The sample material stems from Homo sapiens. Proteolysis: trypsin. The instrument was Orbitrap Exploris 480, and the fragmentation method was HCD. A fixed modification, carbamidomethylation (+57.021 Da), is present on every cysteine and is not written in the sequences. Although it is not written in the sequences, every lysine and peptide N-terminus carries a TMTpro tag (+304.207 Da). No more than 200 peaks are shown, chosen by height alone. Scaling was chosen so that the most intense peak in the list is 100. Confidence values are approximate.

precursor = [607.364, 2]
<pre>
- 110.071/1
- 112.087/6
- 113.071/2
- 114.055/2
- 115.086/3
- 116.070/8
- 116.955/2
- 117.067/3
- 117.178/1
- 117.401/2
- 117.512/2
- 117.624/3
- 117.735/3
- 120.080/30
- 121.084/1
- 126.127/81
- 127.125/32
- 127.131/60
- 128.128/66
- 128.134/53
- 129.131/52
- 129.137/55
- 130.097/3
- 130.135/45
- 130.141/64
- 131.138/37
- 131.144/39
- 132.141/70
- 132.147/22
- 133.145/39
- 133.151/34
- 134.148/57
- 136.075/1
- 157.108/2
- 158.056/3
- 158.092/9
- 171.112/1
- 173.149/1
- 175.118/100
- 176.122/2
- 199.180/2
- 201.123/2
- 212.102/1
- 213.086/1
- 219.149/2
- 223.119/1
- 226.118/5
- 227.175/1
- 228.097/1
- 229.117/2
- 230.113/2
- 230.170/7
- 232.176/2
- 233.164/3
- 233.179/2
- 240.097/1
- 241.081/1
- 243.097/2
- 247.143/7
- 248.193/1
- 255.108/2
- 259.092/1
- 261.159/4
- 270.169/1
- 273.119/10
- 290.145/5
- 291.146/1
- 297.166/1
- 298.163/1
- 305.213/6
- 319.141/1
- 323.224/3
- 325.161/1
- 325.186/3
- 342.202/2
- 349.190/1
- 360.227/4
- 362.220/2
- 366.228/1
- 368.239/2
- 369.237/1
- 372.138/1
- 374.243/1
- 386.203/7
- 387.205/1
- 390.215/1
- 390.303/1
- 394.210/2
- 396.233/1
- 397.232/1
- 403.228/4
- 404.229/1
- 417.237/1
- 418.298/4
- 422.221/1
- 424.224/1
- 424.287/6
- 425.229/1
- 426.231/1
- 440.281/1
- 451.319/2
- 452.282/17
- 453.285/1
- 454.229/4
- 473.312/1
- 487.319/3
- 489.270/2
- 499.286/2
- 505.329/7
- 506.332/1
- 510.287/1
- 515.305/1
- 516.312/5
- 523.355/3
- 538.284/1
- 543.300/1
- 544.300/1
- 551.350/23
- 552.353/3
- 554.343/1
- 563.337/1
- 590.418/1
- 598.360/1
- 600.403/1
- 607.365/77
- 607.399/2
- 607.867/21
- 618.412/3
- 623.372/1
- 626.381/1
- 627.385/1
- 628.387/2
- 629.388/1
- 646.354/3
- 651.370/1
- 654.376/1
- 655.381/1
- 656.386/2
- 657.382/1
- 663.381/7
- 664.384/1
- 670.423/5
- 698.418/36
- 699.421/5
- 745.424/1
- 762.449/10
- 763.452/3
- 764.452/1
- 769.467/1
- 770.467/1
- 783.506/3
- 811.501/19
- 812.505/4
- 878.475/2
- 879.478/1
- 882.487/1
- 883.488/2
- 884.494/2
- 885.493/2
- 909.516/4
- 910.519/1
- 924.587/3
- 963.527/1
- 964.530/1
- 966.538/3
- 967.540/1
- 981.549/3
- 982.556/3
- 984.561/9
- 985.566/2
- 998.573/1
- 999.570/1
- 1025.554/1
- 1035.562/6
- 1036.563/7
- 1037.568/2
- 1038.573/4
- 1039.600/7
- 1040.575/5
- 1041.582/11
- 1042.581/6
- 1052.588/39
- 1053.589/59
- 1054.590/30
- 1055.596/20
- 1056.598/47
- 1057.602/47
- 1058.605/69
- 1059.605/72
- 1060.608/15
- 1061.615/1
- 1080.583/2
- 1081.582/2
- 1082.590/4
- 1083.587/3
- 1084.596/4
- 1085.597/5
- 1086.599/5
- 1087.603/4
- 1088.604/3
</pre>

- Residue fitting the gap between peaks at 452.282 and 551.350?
  Spacing 99.068 -> valine (V), residue mass 99.068.

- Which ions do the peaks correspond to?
  y1 175.118
y2 290.145
y3 403.228
y4 516.312
y5 663.381
y6 762.449
b1 452.282
b2 551.350
b3 698.418
b4 811.501
b5 924.587
y1-H2O 157.108
y1-NH3 158.092
y2-NH3 273.119
y3-NH3 386.203
y4-NH3 499.286
y5-NH3 646.354
y6-NH3 745.424
a1 424.287
a2 523.355
a3 670.423
a4 783.506
parent-H2O++ 598.360
parent++ 607.365
int LLD 342.202
int VFL 360.227
int FLL 374.243
int VFLL 473.312
int FLLD 489.270
R-NH3 immonium 112.087
F immonium 120.080
cleaved tag 305.213
reporter ion 126.127
reporter ion 127.125
reporter ion 127.131
reporter ion 128.128
reporter ion 128.134
reporter ion 129.131
reporter ion 129.137
reporter ion 130.135
reporter ion 130.141
reporter ion 131.138
reporter ion 131.144
reporter ion 132.141
reporter ion 132.147
reporter ion 133.145
reporter ion 133.151
reporter ion 134.148
F immonium M+1 121.084
y1 M+1 176.122
y2 M+1 291.146
y3-NH3 M+1 387.205
y3 M+1 404.229
b1 M+1 453.285
b2 M+1 552.353
parent++ M+1 607.867
y5 M+1 664.384
b3 M+1 699.421
y6 M+1 763.452
y6 M+2 764.452
b4 M+1 812.505

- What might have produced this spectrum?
  1. FVFLLDR 99%

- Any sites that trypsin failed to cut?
  No missed cleavages.